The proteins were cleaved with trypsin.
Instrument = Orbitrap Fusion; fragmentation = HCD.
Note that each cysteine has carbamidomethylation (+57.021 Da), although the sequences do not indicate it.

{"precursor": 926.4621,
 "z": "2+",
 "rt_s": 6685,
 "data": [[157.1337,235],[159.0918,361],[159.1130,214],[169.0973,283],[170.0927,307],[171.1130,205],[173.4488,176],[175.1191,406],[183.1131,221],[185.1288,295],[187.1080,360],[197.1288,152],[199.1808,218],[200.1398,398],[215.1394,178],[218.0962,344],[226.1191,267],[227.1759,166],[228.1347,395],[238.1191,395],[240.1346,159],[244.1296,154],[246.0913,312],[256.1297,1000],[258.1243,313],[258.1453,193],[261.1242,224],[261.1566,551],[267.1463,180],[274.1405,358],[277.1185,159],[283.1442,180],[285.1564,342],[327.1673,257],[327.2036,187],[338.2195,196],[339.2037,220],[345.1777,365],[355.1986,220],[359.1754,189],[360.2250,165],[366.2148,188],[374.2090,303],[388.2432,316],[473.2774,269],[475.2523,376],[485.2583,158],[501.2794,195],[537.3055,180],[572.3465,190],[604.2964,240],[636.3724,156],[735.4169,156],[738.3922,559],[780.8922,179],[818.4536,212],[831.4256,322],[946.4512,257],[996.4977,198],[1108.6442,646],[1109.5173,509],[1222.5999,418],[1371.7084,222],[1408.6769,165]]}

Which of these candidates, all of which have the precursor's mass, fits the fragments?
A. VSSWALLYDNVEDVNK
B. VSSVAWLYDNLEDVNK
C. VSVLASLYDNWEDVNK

Choose B, VSSVAWLYDNLEDVNK. Matched b and y ions: 6 for A, 11 for B and 5 for C.

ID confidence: 0.98
Assigned peaks: 256.1297 is b3-18, 261.1566 is y2, 1109.5173 is y9, 1222.5999 is y10, 475.2523 is y4, 345.1777 is int. SSVA, 159.0918 is immonium W, 187.1080 is b2, 274.1405 is b3, 831.4256 is y7, 169.0973 is b2-18, 946.4512 is y8, 604.2964 is y5, 355.1986 is b4-18, 159.1130 is a2, 258.1453 is int. SVA, 780.8922 is y13-18(2+), 1408.6769 is y11, 360.2250 is y3, 240.1346 is int. SVA-18, 244.1296 is y2-17